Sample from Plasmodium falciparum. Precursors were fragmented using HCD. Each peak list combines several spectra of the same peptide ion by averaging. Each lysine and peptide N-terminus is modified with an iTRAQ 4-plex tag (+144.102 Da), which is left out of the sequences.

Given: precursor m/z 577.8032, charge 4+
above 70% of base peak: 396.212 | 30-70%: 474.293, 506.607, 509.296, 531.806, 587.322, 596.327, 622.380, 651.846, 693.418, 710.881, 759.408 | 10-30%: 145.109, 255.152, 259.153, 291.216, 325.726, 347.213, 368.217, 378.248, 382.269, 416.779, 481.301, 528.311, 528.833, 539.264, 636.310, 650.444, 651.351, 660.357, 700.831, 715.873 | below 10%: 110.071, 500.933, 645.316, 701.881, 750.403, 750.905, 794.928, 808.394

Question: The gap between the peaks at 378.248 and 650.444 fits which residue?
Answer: The residue mass of lysine (K) with an iTRAQ 4-plex tag is 272.197, which matches the gap of 272.196.

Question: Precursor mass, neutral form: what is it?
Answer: The m/z less the proton mass (1.00728), all multiplied by 4, is 2307.184 Da.

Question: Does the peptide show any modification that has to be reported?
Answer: Yes, the peptide is modified: phosphorylation on S12.

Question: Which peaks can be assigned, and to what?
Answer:
110.071 → immonium H
145.109 → cleaved tag
255.152 → b3^2
259.153 → b1
291.216 → y1
325.726 → y3^2
347.213 → b5^2
368.217 → a2
378.248 → y2
382.269 → y4^2
396.212 → b2
416.779 → y5-H3PO4^2
474.293 → y6-H3PO4^2
481.301 → a3
509.296 → b3
531.806 → y7-H3PO4^2
539.264 → y11^3
596.327 → y8-H3PO4^2
622.380 → b4
636.310 → y8-H2O^2
645.316 → y8^2
650.444 → y3
660.357 → y9-H3PO4^2
693.418 → b5
700.831 → y9-NH3^2
710.881 → y10-H3PO4^2
759.408 → y11-H3PO4^2
794.928 → y12-H3PO4^2
808.394 → y11^2

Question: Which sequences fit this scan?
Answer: NHILAPTQEDDS(ph)IKSK
Conf.: secure, 99%

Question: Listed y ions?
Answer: y1, y2, y3, y4, y8 and y11.

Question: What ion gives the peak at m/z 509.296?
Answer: m/z 509.296 is identified as b3, representing the first 3 residues (NHI), charge 1+.

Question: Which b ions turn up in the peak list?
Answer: b1, b2, b3, b4 and b5.